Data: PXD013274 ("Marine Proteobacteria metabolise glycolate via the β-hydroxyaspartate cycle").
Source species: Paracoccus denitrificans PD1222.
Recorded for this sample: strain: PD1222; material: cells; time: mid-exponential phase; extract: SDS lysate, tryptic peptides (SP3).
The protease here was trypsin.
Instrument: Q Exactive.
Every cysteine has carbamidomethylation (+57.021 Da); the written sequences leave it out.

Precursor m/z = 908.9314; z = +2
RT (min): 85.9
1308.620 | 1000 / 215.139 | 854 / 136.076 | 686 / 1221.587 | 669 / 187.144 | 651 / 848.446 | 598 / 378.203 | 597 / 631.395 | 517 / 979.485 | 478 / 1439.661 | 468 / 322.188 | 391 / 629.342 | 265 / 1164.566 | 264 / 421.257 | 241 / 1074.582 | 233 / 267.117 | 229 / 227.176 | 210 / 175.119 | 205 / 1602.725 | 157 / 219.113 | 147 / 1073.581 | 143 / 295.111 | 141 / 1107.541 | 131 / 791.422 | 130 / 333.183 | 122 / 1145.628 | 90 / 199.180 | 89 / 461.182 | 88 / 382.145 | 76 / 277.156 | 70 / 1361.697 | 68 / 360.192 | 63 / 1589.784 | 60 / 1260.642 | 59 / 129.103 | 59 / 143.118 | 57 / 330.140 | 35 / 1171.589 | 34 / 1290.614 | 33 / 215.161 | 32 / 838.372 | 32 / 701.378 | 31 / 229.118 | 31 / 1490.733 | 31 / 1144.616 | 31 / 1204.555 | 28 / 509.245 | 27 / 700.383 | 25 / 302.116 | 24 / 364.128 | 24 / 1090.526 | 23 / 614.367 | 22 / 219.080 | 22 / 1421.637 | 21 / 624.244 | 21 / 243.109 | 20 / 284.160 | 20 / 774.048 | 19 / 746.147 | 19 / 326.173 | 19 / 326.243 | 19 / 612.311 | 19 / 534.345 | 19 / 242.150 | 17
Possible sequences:
  TLYMSGGQMGCPIVFR (high)
Monoisotopic mass: 1815.8470 Da
Mass error: +0.7 ppm
Intensity explained: 81%
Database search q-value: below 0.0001
Protein match: Pyruvate dehydrogenase E1 component subunit beta (Pden_3891, A1B8W3)
Location: 231-246
Peak labels: imm. Y (136.076), y1 (175.119), a2 (187.144), b2 (215.139), int(MS) (219.080), int(GGQ) (243.109), int(YM-CO) (267.117), int(LY) (277.156), int(YM) (295.111), y2 (322.188), int(SGGQ) (330.140), b3-H2O (360.192), b3 (378.203), int(YMS) (382.145), y3 (421.257), b4 (509.245), y4 (534.345), y5-NH3 (614.367), y5 (631.395), y6 (791.422), b8 (838.372), y7 (848.446), y8 (979.485), y9-NH3 (1090.526), y9 (1107.541), y10 (1164.566), y11-NH3 (1204.555), y11 (1221.587), y12-H2O (1290.614), y12 (1308.620), y13 (1439.661), y14 (1602.725)
Probably mixed in: ILVETDAPYLAPPPYR (2+, m/z 907.99): b2 (227.176), b3 (326.243), y5 (629.342), y6 (700.383), y9 (1073.581), y10 (1144.616)